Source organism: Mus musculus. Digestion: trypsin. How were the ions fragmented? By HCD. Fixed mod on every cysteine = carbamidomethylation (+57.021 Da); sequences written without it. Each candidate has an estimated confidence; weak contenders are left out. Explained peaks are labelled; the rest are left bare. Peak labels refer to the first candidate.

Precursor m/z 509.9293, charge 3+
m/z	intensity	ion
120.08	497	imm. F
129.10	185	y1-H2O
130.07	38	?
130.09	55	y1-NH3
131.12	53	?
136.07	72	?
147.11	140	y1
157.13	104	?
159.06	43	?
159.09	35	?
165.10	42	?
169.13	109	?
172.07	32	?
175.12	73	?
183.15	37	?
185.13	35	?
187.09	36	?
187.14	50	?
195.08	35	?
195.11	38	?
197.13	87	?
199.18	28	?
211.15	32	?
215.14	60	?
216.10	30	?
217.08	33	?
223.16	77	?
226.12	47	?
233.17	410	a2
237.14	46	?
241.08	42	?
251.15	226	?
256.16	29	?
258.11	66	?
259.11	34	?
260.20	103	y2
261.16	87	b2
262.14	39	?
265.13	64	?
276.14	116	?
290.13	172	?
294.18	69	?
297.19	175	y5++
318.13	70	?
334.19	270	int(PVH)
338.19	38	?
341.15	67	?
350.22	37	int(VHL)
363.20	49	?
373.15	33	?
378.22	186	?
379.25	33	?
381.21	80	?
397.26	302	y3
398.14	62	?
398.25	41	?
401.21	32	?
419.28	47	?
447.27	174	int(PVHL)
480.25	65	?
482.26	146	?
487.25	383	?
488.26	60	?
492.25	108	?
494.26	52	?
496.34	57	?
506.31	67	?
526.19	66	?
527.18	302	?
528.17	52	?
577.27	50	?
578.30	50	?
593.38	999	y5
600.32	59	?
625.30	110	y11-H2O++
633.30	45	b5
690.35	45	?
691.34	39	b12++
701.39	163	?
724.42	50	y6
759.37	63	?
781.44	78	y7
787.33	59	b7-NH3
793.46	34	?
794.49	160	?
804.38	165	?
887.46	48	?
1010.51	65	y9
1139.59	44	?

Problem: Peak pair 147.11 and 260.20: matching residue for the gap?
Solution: It works out to 113.09, which fits leucine or isoleucine (L/I) (residue mass 113.08).

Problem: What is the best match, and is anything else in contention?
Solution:
  LFQEDNGMPVHLK, probability 99%

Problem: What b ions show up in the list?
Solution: b2, b5 and b12.

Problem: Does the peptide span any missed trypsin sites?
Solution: None were missed.

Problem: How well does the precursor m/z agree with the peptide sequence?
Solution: m/z (calc) = 509.9257; error = +7.1 ppm.

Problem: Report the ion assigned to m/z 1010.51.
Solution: Ion y9 is the peak at m/z 1010.51: the last 9 residues (DNGMPVHLK), charge 1+.